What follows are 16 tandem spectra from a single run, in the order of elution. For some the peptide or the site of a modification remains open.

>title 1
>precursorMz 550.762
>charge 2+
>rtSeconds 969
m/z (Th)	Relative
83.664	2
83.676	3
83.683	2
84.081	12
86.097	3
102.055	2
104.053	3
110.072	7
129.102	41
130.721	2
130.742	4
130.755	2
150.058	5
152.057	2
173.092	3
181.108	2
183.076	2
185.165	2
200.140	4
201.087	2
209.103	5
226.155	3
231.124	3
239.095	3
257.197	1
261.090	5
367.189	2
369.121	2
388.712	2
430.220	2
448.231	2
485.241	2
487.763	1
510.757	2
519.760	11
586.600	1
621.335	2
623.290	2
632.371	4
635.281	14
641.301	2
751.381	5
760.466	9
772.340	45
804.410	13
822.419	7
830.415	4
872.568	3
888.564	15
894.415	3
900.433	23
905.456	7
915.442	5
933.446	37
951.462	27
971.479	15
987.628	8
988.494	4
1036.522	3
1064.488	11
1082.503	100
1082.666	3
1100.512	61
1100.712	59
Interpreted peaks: 84.081 = imm K-NH3 | 102.055 = a1+ | 104.053 = imm M | 110.072 = imm H | 150.058 = y1+ | 173.092 = a2+ | 183.076 = b2-H2O+ | 201.087 = b2+ | 261.090 = y2-H2O+ | 367.189 = b6-H2O++ | 448.231 = b4-H2O+ | 635.281 = y5+ | 751.381 = b6+ | 772.340 = y6+ | 804.410 = b7-H2O+ | 822.419 = b7+ | 900.433 = y7+ | 933.446 = b8-H2O+ | 951.462 = b8+ | 971.479 = y8+ | 1100.512 = p+
Shortlist: {"EAKHREAEM": 0.99}
Monoisotopic mass: 1099.5080 Da | Cleavages seen: 7 of 8 | Protein's organism: Homo sapiens | Measured neutral mass: 1099.509 Da

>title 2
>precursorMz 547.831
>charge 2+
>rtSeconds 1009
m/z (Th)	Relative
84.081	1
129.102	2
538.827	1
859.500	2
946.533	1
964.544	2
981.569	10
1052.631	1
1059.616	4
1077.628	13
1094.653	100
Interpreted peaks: 84.081 = imm K-NH3 | 538.827 = p-H2O++ | 859.500 = b7-NH3+ | 946.533 = b8-NH3+ | 1094.653 = p+
Shortlist: {"GLRRKQHSL": 0.55}
Measured neutral mass: 1093.647 Da

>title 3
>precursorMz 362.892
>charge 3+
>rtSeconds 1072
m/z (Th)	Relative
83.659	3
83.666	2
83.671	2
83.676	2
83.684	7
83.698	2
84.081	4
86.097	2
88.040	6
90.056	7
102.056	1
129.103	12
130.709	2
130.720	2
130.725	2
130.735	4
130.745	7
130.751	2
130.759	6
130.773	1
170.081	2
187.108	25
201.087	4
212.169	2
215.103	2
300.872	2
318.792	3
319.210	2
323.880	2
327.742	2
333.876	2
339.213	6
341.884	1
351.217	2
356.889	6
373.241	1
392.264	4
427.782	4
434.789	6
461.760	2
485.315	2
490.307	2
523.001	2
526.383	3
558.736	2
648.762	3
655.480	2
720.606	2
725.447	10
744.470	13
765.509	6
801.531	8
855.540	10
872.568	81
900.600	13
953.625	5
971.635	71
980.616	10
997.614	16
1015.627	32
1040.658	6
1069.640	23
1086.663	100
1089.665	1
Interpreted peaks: 84.081 = imm K-NH3 | 86.097 = imm L/I | 88.040 = a1+ | 90.056 = y1+ | 102.056 = imm E | 187.108 = a2+ | 201.087 = y2-H2O+ | 215.103 = b2+ | 356.889 = p-H2O+++ | 427.782 = y7-H2O++ | 434.789 = b7++ | 490.307 = b8-H2O++ | 526.383 = internal KKRI | 744.470 = y6+ | 855.540 = y7-NH3+ | 872.568 = y7+ | 953.625 = y8-H2O+ | 971.635 = y8+ | 997.614 = b8+ | 1086.663 = p+
Shortlist: {"DVKKRIKEA": 0.98}
Monoisotopic mass: 1085.6557 Da | Cleavages seen: 5 of 8 | Protein's organism: Homo sapiens | Measured neutral mass: 1085.654 Da

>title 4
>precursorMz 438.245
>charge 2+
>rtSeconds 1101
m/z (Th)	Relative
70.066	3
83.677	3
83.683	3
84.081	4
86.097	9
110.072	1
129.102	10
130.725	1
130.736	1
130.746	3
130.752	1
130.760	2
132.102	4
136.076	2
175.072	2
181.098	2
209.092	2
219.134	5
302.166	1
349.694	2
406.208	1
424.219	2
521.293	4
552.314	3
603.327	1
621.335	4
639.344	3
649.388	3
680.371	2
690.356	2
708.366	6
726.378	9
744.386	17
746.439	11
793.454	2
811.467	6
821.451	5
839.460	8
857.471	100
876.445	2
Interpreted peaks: 70.066 = imm P | 84.081 = imm K-NH3 | 86.097 = imm L/I | 132.102 = y1+ | 209.092 = b2-H2O+ | 219.134 = y2+ | 424.219 = b4-H2O+ | 521.293 = y5+ | 552.314 = b5-H2O+ | 639.344 = b6-H2O+ | 649.388 = y6+ | 726.378 = b7-H2O+ | 744.386 = b7+ | 746.439 = y7+
Shortlist: {"EPKSKSSL": 0.99}
Monoisotopic mass: 874.4760 Da | Cleavages seen: 5 of 7 | Protein's organism: Homo sapiens | Measured neutral mass: 874.475 Da

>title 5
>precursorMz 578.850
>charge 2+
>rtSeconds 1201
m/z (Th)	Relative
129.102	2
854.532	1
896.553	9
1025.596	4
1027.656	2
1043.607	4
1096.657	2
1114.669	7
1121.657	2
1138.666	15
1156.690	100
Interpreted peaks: 896.553 = b7+ | 1025.596 = b8+ | 1027.656 = y8+ | 1156.690 = p+
Shortlist: {"EAKRRVREL": 0.90}
Monoisotopic mass: 1155.6836 Da | Cleavages seen: 3 of 8 | Protein's organism: Homo sapiens | Measured neutral mass: 1155.685 Da

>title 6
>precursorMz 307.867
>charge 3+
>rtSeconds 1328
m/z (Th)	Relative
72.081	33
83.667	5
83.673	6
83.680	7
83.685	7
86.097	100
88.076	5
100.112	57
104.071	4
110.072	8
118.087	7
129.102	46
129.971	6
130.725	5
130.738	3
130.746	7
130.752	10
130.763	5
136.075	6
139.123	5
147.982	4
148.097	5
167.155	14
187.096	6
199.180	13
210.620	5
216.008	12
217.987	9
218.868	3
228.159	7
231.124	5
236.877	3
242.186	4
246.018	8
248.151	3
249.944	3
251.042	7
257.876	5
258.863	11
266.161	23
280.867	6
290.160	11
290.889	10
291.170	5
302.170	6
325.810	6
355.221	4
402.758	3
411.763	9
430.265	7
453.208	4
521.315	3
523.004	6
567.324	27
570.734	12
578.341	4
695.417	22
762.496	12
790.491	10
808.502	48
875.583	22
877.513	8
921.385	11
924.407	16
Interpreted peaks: 72.081 = imm V | 86.097 = imm L/I | 110.072 = imm H | 118.087 = y1+ | 199.180 = a2+ | 302.170 = y3+ | 402.758 = b7++ | 430.265 = y4+ | 567.324 = y5+ | 695.417 = y6+ | 790.491 = y7-H2O+ | 808.502 = y7+
Shortlist: {"LIKHKPSV": 0.99}
Monoisotopic mass: 920.5807 Da | Cleavages seen: 6 of 7 | Protein's organism: Homo sapiens | Measured neutral mass: 920.579 Da

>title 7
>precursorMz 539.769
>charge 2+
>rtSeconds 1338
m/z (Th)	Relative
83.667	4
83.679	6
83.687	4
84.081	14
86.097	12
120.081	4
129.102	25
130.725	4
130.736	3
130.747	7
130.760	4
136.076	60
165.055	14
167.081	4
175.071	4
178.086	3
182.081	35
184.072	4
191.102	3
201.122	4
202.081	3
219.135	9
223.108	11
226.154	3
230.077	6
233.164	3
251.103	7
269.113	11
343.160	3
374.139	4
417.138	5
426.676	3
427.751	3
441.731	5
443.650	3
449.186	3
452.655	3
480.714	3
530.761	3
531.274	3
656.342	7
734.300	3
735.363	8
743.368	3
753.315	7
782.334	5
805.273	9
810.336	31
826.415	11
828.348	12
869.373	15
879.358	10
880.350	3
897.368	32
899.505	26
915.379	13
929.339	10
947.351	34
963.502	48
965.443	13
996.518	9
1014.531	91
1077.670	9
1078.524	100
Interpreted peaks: 84.081 = imm K-NH3 | 86.097 = imm L/I | 530.761 = p-H2O++ | 656.342 = b5+ | 743.368 = b6+ | 826.415 = b7-CH4SO+ | 899.505 = y8-CH4SO+ | 963.502 = y8+ | 1078.524 = p+
Shortlist: {"DQRQKSM[+15.9949]GL": 0.90}
Monoisotopic mass: 1077.5237 Da | Cleavages seen: 3 of 8 | Protein's organism: Homo sapiens | Measured neutral mass: 1077.523 Da
Likely also present: YSDRSSGGSY (2+, m/z 539.73): 182.081 = y1+ | 251.103 = b2+ | 269.113 = y2+ | 753.315 = b7+ | 810.336 = b8+ | 828.348 = y8+ | 897.368 = b9+ | 915.379 = y9+

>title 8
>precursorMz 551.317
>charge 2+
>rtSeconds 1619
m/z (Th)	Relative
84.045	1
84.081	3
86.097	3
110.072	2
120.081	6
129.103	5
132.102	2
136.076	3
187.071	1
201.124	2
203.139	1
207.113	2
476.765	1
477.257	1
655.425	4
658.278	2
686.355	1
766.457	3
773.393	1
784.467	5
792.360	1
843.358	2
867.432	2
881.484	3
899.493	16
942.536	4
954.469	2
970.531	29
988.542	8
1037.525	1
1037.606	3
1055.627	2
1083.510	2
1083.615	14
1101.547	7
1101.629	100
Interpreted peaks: 84.045 = imm E-H2O | 84.081 = imm K-NH3 | 86.097 = imm L/I | 132.102 = y1+ | 203.139 = y2+ | 476.765 = b8-H2O++ | 477.257 = b8-NH3++ | 655.425 = b5+ | 766.457 = b6-H2O+ | 784.467 = b6+ | 881.484 = b7-H2O+ | 899.493 = b7+ | 942.536 = a8+ | 970.531 = b8+ | 1101.629 = p+
Shortlist: {"RLKEKEDAL": 0.99}
Monoisotopic mass: 1100.6190 Da | Cleavages seen: 4 of 8 | Protein's organism: Homo sapiens | Measured neutral mass: 1100.619 Da

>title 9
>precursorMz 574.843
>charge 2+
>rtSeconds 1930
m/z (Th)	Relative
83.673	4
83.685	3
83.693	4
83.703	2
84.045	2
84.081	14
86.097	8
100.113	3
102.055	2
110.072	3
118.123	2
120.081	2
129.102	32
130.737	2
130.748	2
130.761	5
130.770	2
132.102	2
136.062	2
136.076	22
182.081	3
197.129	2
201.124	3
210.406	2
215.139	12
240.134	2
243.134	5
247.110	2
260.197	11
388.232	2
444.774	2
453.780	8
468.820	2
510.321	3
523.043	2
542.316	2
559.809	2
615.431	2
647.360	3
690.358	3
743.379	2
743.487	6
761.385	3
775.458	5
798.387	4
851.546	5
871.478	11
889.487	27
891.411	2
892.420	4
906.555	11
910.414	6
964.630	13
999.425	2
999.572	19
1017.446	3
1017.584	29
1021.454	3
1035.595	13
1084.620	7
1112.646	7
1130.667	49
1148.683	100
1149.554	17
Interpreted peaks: 84.045 = imm E-H2O | 84.081 = imm K-NH3 | 86.097 = imm L/I | 102.055 = a1+ | 132.102 = y1+ | 136.076 = imm Y | 215.139 = a2+ | 243.134 = b2+ | 260.197 = y2+ | 453.780 = y7++ | 510.321 = y8++ | 615.431 = y5+ | 690.358 = b5+ | 743.379 = b6-H2O+ | 743.487 = y6+ | 871.478 = b7-H2O+ | 889.487 = b7+ | 906.555 = y7+ | 999.572 = b8-H2O+ | 1017.584 = b8+ | 1148.683 = p+
Shortlist: {"ELYQRAKKL": 0.99}
Monoisotopic mass: 1147.6713 Da | Cleavages seen: 7 of 8 | Protein's organism: Homo sapiens | Measured neutral mass: 1147.671 Da

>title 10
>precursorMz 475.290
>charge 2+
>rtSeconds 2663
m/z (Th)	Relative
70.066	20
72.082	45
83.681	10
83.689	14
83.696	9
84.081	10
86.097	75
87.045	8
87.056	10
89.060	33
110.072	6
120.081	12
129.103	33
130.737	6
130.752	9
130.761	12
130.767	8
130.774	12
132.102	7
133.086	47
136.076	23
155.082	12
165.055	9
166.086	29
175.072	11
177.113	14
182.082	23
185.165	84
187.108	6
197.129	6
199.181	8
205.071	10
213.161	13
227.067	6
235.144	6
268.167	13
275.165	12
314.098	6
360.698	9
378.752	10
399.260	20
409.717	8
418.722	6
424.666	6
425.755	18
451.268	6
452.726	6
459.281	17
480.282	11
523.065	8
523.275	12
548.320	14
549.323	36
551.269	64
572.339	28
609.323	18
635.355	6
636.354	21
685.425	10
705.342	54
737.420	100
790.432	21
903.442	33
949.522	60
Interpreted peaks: 72.082 = imm V | 84.081 = imm K-NH3 | 86.097 = imm L/I | 120.081 = imm F | 166.086 = y1+ | 185.165 = a2+ | 213.161 = b2+ | 360.698 = y6-NH3++ | 425.755 = y7++ | 480.282 = y4+ | 609.323 = y5+ | 685.425 = b6+ | 737.420 = y6+
Shortlist: {"VIKEKSVF": 0.99}
Monoisotopic mass: 948.5644 Da | Cleavages seen: 6 of 7 | Protein's organism: Homo sapiens | Measured neutral mass: 948.565 Da

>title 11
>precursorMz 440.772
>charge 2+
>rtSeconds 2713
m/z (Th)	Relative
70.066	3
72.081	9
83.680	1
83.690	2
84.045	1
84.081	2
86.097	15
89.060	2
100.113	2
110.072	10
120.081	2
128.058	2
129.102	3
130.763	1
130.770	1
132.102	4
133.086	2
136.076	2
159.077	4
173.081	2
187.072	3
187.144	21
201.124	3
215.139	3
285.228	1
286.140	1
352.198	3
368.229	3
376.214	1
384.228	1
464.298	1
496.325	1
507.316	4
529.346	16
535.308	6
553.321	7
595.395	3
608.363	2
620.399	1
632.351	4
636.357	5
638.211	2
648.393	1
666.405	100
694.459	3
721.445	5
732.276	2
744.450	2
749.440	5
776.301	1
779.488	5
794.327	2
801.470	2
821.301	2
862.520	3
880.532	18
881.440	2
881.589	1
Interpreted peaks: 86.097 = imm L/I | 110.072 = imm H | 132.102 = y1+ | 187.144 = a2+ | 215.139 = b2+ | 352.198 = b3+ | 529.346 = y5+ | 608.363 = a6+ | 636.357 = b6+ | 666.405 = y6+ | 721.445 = a7+ | 749.440 = b7+ | 779.488 = y7+ | 880.532 = p+
Shortlist: {"TLHGRAIL": 0.90, "TIHGAIRL": 0.05}
Different peptides fit this precursor.
Monoisotopic mass: 879.5290 Da | Cleavages seen: 5 of 7 | Protein's organism: Homo sapiens | Measured neutral mass: 879.529 Da

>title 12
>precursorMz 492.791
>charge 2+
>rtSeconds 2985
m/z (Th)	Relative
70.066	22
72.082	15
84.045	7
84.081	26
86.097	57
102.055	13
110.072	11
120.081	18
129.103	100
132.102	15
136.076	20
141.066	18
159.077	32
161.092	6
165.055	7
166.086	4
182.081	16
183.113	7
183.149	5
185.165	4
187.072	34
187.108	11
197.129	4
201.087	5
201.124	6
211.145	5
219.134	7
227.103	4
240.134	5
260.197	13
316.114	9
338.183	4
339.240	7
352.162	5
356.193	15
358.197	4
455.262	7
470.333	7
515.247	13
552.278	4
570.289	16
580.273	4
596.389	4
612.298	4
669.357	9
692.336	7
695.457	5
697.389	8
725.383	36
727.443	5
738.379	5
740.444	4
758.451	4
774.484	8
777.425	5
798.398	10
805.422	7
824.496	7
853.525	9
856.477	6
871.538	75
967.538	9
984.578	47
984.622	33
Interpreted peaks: 70.066 = imm P | 84.045 = imm E-H2O | 84.081 = imm K-NH3 | 86.097 = imm L/I | 102.055 = imm E | 132.102 = y1+ | 240.134 = b2-H2O+ | 260.197 = y2+ | 339.240 = internal PLK | 470.333 = y4+ | 515.247 = b5+ | 612.298 = b6+ | 697.389 = a7+ | 725.383 = b7+ | 856.477 = y8+ | 984.578 = p+
Shortlist: {"KEEGAPLKL": 0.99}
Monoisotopic mass: 983.5651 Da | Cleavages seen: 5 of 8 | Protein's organism: Homo sapiens | Measured neutral mass: 983.567 Da
Likely also present: GEEVDVHSL (2+, m/z 492.74): 187.072 = b2+ | 219.134 = y2+ | 316.114 = b3+ | 356.193 = y3+ | 455.262 = y4+ | 570.289 = y5+ | 669.357 = y6+ | 798.398 = y7+

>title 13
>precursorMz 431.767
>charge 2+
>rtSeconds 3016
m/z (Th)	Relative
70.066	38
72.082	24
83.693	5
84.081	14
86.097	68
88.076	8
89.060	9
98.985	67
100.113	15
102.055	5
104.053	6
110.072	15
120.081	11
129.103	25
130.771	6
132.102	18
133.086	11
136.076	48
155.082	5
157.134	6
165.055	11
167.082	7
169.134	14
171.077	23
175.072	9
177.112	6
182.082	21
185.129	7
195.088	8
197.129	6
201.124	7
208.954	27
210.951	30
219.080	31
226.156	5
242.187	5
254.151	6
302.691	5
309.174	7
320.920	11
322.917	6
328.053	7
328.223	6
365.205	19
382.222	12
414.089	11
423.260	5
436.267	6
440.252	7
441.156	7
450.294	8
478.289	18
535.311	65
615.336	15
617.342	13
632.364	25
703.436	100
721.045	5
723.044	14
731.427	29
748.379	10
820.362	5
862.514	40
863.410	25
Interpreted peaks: 70.066 = imm P | 72.082 = imm V | 86.097 = imm L/I | 110.072 = imm H | 132.102 = y1+ | 254.151 = internal GPV | 328.223 = y3+ | 365.205 = b3+ | 450.294 = a4+ | 478.289 = b4+ | 535.311 = b5+ | 615.336 = b6-NH3+ | 632.364 = b6+ | 703.436 = a7+ | 731.427 = b7+
Shortlist: {"RAHIGPVL": 0.98}
Monoisotopic mass: 861.5185 Da | Cleavages seen: 5 of 7 | Protein's organism: Homo sapiens | Measured neutral mass: 861.519 Da

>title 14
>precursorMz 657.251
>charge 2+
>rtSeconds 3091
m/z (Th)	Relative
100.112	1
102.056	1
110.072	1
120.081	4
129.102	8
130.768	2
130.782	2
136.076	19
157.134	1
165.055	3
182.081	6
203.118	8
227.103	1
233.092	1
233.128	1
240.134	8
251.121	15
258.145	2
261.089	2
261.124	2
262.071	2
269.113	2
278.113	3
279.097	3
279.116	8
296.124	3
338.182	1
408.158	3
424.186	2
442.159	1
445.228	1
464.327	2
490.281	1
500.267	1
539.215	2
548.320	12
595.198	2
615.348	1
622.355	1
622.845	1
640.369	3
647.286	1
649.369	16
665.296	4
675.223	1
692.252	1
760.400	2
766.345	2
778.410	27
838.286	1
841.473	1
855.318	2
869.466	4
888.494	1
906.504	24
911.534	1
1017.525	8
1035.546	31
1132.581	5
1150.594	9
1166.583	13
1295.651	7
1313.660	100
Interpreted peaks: 136.076 = imm Y | 182.081 = y1+ | 233.092 = b2-H2O+ | 278.113 = y2-H2O+ | 279.097 = y2-NH3+ | 296.124 = y2+ | 442.159 = y3-NH3+ | 595.198 = b5+ | 675.223 = b6-NH3+ | 692.252 = b6+ | 838.286 = b7-NH3+ | 855.318 = b7+
Shortlist: {"YSDDNPYYNY": 0.90}
Monoisotopic mass: 1312.4884 Da | Cleavages seen: 5 of 9 | Protein's organism: Homo sapiens | Measured neutral mass: 1312.487 Da
Likely also present: FMEKETPLRY (2+, m/z 657.33): 279.116 = b2+ | 338.182 = y2+ | 408.158 = b3+ | 548.320 = y4+ | 649.369 = y5+ | 665.296 = b5+ | 766.345 = b6+ | 778.410 = y6+ | 906.504 = y7+ | 1035.546 = y8+ | 1132.581 = b9+ | 1166.583 = y9+

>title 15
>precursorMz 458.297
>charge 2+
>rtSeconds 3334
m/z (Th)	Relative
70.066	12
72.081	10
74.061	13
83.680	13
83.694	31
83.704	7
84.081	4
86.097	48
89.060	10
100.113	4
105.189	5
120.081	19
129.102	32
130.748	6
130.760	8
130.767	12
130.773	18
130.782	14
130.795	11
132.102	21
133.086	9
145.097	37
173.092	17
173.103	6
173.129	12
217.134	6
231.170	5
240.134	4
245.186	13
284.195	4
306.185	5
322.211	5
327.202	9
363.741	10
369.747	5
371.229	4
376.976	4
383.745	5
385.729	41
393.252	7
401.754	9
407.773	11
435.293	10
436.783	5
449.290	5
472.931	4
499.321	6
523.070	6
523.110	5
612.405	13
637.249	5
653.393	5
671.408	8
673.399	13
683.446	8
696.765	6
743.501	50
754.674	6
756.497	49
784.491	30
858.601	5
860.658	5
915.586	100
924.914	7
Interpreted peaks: 72.081 = imm V | 74.061 = a1+ | 84.081 = imm K-NH3 | 86.097 = imm L/I | 132.102 = y1+ | 145.097 = a2+ | 173.092 = b2+ | 363.741 = y7-NH3++ | 371.229 = b4+ | 383.745 = b8-H2O++ | 407.773 = y8++ | 449.290 = p-H2O++ | 499.321 = b5+ | 612.405 = b6+ | 683.446 = b7+ | 743.501 = y7+ | 756.497 = a8+ | 784.491 = b8+ | 915.586 = p+
Shortlist: {"TAVVKLATL": 0.98}
Monoisotopic mass: 914.5801 Da | Cleavages seen: 7 of 8 | Protein's organism: Homo sapiens | Measured neutral mass: 914.579 Da

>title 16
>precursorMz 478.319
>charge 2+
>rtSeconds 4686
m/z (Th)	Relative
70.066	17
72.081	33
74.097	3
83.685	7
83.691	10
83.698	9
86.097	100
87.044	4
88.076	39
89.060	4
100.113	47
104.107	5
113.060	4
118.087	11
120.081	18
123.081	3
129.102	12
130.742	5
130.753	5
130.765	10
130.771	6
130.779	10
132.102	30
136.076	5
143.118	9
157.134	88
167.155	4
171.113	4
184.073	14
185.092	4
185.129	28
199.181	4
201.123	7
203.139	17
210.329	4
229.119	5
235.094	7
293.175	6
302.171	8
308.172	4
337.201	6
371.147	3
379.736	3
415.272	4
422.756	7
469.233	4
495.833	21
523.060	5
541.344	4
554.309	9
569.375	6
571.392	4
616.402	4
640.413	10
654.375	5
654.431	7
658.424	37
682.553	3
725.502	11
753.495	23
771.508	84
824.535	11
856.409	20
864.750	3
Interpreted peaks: 72.081 = imm V | 86.097 = imm L/I | 132.102 = y1+ | 143.118 = internal VA-CO | 157.134 = a2+ | 171.113 = internal VA | 185.129 = b2+ | 201.123 = internal IS | 203.139 = y2+ | 541.344 = b5+ | 571.392 = y5+ | 640.413 = y6-H2O+ | 654.431 = b6+ | 658.424 = y6+ | 725.502 = a7+ | 753.495 = b7+ | 771.508 = y7+ | 824.535 = b8+
Shortlist: {"AIISRLVAL": 0.99}
Monoisotopic mass: 954.6226 Da | Cleavages seen: 7 of 8 | Protein's organism: Homo sapiens | Measured neutral mass: 954.623 Da

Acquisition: Sample origin: Homo sapiens. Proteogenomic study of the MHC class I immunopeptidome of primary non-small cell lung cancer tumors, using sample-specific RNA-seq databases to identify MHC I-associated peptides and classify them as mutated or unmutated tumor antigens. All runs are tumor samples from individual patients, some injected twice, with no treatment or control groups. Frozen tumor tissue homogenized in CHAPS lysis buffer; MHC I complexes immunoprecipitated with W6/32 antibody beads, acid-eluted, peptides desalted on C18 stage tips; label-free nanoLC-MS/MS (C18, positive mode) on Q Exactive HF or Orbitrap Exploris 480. No enzymatic digestion preceded the measurement of these peptides.